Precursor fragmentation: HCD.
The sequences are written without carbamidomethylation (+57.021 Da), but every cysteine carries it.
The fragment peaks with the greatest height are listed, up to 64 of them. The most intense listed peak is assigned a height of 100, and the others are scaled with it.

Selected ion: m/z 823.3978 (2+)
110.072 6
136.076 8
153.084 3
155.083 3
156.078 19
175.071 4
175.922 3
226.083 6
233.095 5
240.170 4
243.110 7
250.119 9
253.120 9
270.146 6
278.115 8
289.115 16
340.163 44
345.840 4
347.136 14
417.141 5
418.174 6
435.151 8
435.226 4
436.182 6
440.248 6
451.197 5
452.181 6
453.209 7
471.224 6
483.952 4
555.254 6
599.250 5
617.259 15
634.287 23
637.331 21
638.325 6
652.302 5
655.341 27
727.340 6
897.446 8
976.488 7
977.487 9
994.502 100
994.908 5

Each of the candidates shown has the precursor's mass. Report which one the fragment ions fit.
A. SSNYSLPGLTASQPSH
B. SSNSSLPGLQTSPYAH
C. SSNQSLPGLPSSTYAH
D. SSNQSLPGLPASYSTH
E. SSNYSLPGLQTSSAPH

A - SSNYSLPGLTASQPSH.

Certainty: 99%
Peaks accounted for: y1 (156.08), y2 (243.11), y3 (340.16), y5 (555.25), y7 (727.34), y9 (897.45), y10 (994.50), b2 (175.07), b3 (289.12), b4 (452.18), b6 (652.30), y4-NH3 (451.20), y10-H2O (976.49), b4-NH3 (435.15), b6-H2O (634.29), int. PG (155.08), int. NY-CO (250.12), int. NY (278.12), imm(H) (110.07), imm(Y) (136.08)